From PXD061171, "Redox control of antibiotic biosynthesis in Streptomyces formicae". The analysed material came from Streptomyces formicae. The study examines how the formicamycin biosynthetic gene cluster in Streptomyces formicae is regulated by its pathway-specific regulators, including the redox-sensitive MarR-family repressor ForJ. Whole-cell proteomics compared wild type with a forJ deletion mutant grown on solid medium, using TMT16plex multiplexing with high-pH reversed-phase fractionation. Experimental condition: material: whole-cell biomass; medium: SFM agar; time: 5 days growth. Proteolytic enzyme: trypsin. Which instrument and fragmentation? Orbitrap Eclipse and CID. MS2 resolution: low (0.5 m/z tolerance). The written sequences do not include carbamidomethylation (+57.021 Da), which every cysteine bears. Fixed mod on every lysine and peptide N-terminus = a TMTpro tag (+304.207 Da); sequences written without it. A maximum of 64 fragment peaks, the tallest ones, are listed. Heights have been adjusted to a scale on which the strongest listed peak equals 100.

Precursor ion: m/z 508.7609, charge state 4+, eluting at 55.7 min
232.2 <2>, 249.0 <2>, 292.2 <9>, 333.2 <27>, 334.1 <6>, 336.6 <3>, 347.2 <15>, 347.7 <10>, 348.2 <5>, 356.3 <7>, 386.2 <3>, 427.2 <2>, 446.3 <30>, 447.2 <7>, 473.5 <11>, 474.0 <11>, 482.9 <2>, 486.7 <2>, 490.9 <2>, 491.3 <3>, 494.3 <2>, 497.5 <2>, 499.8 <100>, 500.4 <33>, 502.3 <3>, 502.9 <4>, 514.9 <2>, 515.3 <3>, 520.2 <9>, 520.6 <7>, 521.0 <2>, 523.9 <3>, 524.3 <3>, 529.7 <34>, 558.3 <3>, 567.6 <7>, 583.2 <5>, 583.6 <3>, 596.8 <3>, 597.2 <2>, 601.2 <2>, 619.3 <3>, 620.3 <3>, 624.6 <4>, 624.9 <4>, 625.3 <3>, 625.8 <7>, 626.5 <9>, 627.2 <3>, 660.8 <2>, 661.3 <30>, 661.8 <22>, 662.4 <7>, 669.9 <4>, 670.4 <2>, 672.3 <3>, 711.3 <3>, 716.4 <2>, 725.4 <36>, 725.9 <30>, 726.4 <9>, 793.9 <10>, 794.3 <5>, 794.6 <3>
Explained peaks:
232.2	y2 +GR
333.2	y3 +T
446.3	y4 +I
583.2	y5 +H
292.2	y5²⁺
473.5	y11³⁺
661.3	b7²⁺
725.4	b8²⁺ +Q
793.9	b9²⁺ +H
529.7	b9³⁺
347.2	y6-H2O²⁺
447.2	y4 isotope
Ranked matches:
- YFREEYEQHITGR [firm]
Mods: only the fixed ones; Elemental formula: C85[13C]7H135N23[15N]2O27; Mass error: +0.5 ppm; Explained intensity: 36%; From protein: NADH-quinone oxidoreductase subunit F (KY5_4712, A0A291QD61); Order taken from the database: Y1-F2, R3-E7, G12-R13